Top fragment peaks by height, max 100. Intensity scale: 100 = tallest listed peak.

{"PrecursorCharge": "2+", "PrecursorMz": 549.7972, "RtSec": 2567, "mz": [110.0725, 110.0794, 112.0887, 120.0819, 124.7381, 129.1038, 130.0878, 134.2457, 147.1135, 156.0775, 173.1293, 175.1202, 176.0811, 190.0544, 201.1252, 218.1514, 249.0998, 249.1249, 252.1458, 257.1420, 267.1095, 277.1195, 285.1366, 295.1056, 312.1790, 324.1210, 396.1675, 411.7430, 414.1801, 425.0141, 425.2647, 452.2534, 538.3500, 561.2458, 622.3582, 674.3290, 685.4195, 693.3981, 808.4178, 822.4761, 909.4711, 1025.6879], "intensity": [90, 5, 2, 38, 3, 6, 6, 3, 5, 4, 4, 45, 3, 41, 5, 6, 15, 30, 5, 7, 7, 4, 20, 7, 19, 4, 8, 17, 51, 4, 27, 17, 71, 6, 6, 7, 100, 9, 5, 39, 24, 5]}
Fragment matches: 110.0725 imm. H | 112.0887 imm. R-NH3 | 120.0819 imm. F | 175.1202 y1 | 249.0998 int EH-H2O | 249.1249 a2 | 257.1420 int HF-CO | 267.1095 int EH | 277.1195 b2 | 285.1366 int HF | 312.1790 y2 | 396.1675 b3-H2O | 411.7430 y6^2 | 414.1801 b3 | 425.2647 y3 | 538.3500 y4 | 561.2458 b4 | 674.3290 b5 | 685.4195 y5 | 822.4761 y6
Putative peptide: FEHFLLHR (very strong)
Modifications: none
Chemical formula: C53H75N15O11
Calculated mass: 1097.5770 Da
Precursor mass error: +2.5 ppm
Bonds covered: 6 of 7
Order not shown by the fragments: F1-E2

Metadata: Organism(s): Homo sapiens. Fragmentation method: HCD.